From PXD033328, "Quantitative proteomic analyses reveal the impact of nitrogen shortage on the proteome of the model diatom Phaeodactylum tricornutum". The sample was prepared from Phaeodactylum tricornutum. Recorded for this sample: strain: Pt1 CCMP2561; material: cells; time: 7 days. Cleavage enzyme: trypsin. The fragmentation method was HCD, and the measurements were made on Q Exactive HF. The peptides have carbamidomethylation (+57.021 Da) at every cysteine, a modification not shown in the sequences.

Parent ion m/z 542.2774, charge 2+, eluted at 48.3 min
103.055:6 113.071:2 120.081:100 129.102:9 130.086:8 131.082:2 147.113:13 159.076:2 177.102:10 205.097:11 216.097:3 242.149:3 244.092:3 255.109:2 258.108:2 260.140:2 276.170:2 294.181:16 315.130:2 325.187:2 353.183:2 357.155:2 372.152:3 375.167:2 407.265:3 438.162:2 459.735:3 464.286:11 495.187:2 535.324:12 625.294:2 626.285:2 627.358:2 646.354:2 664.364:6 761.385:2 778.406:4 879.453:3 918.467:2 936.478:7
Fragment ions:
| m/z | ion |
|---|---|
| 120.081 | imm. F |
| 129.102 | y1-H2O |
| 130.086 | y1-NH3 |
| 131.082 | internal GT-CO |
| 147.113 | y1 |
| 159.076 | internal GT |
| 177.102 | a2 |
| 205.097 | b2 |
| 216.097 | internal TN |
| 242.149 | internal AGL |
| 244.092 | internal NE |
| 258.108 | internal EAG |
| 276.170 | y2-H2O |
| 294.181 | y2 |
| 315.130 | internal NEA |
| 372.152 | internal NEAG |
| 407.265 | y3 |
| 459.735 | y9-H2O++ |
| 464.286 | y4 |
| 535.324 | y5 |
| 646.354 | y6-H2O |
| 664.364 | y6 |
| 761.385 | y7-NH3 |
| 778.406 | y7 |
| 879.453 | y8 |
| 918.467 | y9-H2O |
| 936.478 | y9 |
Plausible peptides: {"FGTNEAGLFK": "99%"}
Elemental formula: C50H74N12O15; Calculated mass: 1082.5397 Da; Precursor error: +0.5 ppm; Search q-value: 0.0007; Organism: Phaeodactylum tricornutum; Order not fixed by the main ion series: none